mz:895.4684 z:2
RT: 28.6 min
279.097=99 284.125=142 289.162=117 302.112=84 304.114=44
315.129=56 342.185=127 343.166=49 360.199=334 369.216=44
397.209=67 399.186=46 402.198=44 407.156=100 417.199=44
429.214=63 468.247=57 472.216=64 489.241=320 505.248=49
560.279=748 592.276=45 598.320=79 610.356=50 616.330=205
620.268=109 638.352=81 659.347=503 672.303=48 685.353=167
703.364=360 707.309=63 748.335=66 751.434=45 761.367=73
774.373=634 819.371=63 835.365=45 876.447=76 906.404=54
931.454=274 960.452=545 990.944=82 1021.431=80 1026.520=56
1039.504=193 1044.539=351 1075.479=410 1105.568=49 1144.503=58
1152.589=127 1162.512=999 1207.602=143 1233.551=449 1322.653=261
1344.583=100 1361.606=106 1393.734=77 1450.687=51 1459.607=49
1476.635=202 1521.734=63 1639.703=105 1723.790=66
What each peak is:
y9	876.447
y10	1039.504
y11	1152.589
y14	1393.734
b3	284.125
b4	397.209
b5	468.247
b7	638.352
b8	751.434
a4	369.216
a7	610.356
Sequence: PADLAGLIYTSGTTGQPK
Probability: 0.80
Close rivals: something unlisted, probability 0.20
Observed mass: 1788.922 Da

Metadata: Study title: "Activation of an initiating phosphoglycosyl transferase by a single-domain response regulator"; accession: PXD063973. Species sampled: Myxococcus xanthus DK 1622. Sample conditions: strain: DK1622 background; material: cells. Proteins were cut into peptides with trypsin. MS instrument: Orbitrap Exploris 480 | fragmentation: HCD.